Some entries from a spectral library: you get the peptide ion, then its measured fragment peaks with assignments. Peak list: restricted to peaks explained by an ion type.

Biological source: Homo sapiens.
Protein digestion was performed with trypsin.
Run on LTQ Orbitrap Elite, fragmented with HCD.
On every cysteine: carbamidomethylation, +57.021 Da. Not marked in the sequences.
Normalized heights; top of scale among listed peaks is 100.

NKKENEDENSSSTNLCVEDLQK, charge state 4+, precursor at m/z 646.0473
101.071 / 10 <immonium Q>,
102.055 / 9 <immonium E>,
129.102 / 29 <y1-18>,
133.043 / 44 <immonium C(cam)>,
147.113 / 20 <y1>,
201.123 / 10 <internal VE-28>,
216.099 / 19 <internal TN>,
226.119 / 10 <b2-17>,
229.119 / 10 <internal VE>,
244.095 / 9 <internal EN>,
245.077 / 11 <internal ED>,
257.162 / 11 <y2-18>,
258.145 / 17 <y2-17>,
274.123 / 8 <internal LC>,
275.171 / 23 <y2>,
344.143 / 16 <internal VED>,
388.257 / 15 <y3>,
446.219 / 10 <y7(2+)>,
503.284 / 26 <y4>,
504.178 / 16 <internal CVED>,
551.251 / 11 <b9(2+)>,
594.759 / 18 <b10(2+)>,
614.324 / 10 <b5>,
629.277 / 10 <b11-18(2+)>,
629.767 / 20 <b11-17(2+)>,
632.324 / 64 <y5>,
638.281 / 12 <b11(2+)>,
638.783 / 13 <b11(2+) M+1>,
672.784 / 24 <b12-18(2+)>,
681.791 / 19 <b12(2+)>,
723.320 / 14 <b13-18(2+)>,
723.811 / 29 <b13-17(2+)>,
731.395 / 100 <y6>,
780.345 / 15 <y20(3+)>,
780.831 / 18 <b14-17(2+)>,
789.337 / 21 <b14(2+)>,
845.875 / 24 <b15(2+)>,
858.412 / 9 <b7>,
874.411 / 15 <y7-17>,
891.426 / 93 <y7>
Conf.: 99%